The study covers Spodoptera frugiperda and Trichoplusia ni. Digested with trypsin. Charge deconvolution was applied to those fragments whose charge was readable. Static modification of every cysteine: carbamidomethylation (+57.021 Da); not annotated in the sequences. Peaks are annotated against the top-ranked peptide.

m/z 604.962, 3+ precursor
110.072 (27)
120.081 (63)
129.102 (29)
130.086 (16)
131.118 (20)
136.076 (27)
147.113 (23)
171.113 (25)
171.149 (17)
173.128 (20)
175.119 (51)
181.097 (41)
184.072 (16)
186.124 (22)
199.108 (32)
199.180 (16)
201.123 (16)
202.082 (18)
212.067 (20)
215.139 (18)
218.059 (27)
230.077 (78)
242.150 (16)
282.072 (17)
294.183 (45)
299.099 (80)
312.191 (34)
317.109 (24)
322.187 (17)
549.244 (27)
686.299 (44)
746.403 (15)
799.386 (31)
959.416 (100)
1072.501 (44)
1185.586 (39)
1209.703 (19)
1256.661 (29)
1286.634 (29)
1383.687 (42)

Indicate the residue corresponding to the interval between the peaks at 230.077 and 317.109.
Spacing 87.032 -> serine (S), residue mass 87.032.

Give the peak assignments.
- 175.119: y1
- 549.244: y4
- 686.299: y5
- 799.386: y6
- 959.416: y7
- 1072.501: y8
- 1185.586: y9
- 1286.634: y10
- 1383.687: y11
- 230.077: b2
- 317.109: b3
- 212.067: b2-H2O
- 299.099: b3-H2O
- 202.082: a2
- 171.113: internal-PT-CO
- 173.128: internal-SL-CO
- 181.097: internal-PT-H2O
- 199.108: internal-PT
- 201.123: internal-SL
- 215.139: internal-TL
- 294.183: internal-LPT-H2O
- 312.191: internal-LPT
- 110.072: Imm-H

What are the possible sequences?
* NDSLPTLICLHCVDR (0.99)